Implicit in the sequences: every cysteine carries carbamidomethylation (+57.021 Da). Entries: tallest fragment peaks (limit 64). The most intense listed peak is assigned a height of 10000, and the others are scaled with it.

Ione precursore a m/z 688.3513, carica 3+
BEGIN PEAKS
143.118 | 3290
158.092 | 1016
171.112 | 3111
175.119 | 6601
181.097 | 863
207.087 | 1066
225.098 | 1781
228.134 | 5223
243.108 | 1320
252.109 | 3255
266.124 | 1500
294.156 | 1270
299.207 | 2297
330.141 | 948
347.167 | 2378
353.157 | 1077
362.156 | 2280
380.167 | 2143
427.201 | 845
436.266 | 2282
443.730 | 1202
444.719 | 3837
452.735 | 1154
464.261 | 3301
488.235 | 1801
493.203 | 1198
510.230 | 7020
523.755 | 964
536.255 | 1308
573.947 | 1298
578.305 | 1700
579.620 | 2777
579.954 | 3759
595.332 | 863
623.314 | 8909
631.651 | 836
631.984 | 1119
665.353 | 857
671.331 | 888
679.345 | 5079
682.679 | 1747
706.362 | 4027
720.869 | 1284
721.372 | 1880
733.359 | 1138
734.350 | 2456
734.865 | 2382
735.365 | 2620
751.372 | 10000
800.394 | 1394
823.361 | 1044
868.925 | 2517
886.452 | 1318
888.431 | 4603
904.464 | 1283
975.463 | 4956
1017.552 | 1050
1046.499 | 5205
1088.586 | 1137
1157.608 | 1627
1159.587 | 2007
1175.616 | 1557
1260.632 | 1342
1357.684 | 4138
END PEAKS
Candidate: GLGVHNQPTLASHQIYGDR [0.99]
Mods: none; Calculated mass: 2062.0344 Da; Precursor mass error: -1.1 ppm; Bonds covered: 16 of 18
Fragment ions: a2+ 143.118 | y1-NH3+ 158.092 | b2+ 171.112 | y1+ 175.119 | int SH-H2O 207.087 | int SH 225.098 | b3+ 228.134 | int NQ 243.108 | int HN 252.109 | int HQ 266.124 | int GVH 294.156 | y3-NH3+ 330.141 | y3+ 347.167 | int SHQ 353.157 | int HNQ 380.167 | a5+ 436.266 | b9-H2O++ 443.730 | y7++ 444.719 | b9++ 452.735 | b5+ 464.261 | y8++ 488.235 | y4-NH3+ 493.203 | y4+ 510.230 | y9++ 523.755 | b6+ 578.305 | y5+ 623.314 | y17+++ 631.651 | y17+++ iso1 631.984 | y12++ 679.345 | precursor-NH3+++ 682.679 | b7+ 706.362 | b14++ 720.869 | b14++ iso1 721.372 | y6-H2O+ 733.359 | y6-NH3+ 734.350 | y13-NH3++ 734.865 | y13-NH3++ iso1 735.365 | y6+ 751.372 | y14++ 800.394 | y15++ 868.925 | b9-H2O+ 886.452 | y7+ 888.431 | b9+ 904.464 | y8+ 975.463 | b10+ 1017.552 | y9+ 1046.499 | b11+ 1088.586 | b12-H2O+ 1157.608 | y10+ 1159.587 | b12+ 1175.616 | y11+ 1260.632 | y12+ 1357.684

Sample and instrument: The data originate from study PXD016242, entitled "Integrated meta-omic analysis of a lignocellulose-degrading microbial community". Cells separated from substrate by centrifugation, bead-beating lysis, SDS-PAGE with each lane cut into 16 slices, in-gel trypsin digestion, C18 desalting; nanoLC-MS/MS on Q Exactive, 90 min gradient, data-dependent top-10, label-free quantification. Experimental condition: organism: SEM1b microbial consortium (Ruminiclostridium thermocellum, Coprothermobacter proteolyticus, Methanothermobacter thermautotrophicus and others); material: cells from culture; medium: spruce cellulose medium; time: 13 h. Proteins were proteolysed with trypsin. Instrument: Q Exactive, HCD.